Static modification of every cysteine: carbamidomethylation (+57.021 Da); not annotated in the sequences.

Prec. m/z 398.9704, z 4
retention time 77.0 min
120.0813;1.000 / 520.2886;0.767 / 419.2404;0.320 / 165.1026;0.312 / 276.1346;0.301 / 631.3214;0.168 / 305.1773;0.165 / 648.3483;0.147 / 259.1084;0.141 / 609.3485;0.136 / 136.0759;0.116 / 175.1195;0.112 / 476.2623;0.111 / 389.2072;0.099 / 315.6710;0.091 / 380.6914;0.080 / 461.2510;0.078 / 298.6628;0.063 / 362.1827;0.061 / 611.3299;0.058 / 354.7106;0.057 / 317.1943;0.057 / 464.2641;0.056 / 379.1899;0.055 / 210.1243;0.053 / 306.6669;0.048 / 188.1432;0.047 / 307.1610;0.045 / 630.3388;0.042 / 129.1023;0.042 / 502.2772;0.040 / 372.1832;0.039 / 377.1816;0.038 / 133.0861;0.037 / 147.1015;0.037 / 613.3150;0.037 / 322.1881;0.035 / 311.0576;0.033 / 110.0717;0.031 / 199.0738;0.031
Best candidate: ELHVYGSVVPLHSR
Assignment confidence: possible, 60%
Observed mass: 1591.852 Da
Peak identities:
120.0813;1.000 (unassigned) / 520.2886;0.767 (unassigned) / 419.2404;0.320 (unassigned) / 165.1026;0.312 (unassigned) / 276.1346;0.301 (unassigned) / 631.3214;0.168 (unassigned) / 305.1773;0.165 (y5^2) / 648.3483;0.147 (unassigned) / 259.1084;0.141 (unassigned) / 609.3485;0.136 (y5) / 136.0759;0.116 (immonium Y) / 175.1195;0.112 (y1) / 476.2623;0.111 (unassigned) / 389.2072;0.099 (unassigned) / 315.6710;0.091 (unassigned) / 380.6914;0.080 (unassigned) / 461.2510;0.078 (b4-H2O) / 298.6628;0.063 (unassigned) / 362.1827;0.061 (b3-H2O) / 611.3299;0.058 (unassigned) / 354.7106;0.057 (y6^2) / 317.1943;0.057 (unassigned) / 464.2641;0.056 (unassigned) / 379.1899;0.055 (unassigned) / 210.1243;0.053 (unassigned) / 306.6669;0.048 (unassigned) / 188.1432;0.047 (unassigned) / 307.1610;0.045 (unassigned) / 630.3388;0.042 (unassigned) / 129.1023;0.042 (unassigned) / 502.2772;0.040 (unassigned) / 372.1832;0.039 (unassigned) / 377.1816;0.038 (unassigned) / 133.0861;0.037 (unassigned) / 147.1015;0.037 (unassigned) / 613.3150;0.037 (unassigned) / 322.1881;0.035 (unassigned) / 311.0576;0.033 (unassigned) / 110.0717;0.031 (immonium H) / 199.0738;0.031 (unassigned)

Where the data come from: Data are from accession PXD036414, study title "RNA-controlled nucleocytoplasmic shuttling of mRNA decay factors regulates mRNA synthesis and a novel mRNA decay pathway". Sample: Saccharomyces cerevisiae. The protease used was trypsin. The mass spectrometer used was Q Exactive, with HCD as the fragmentation method.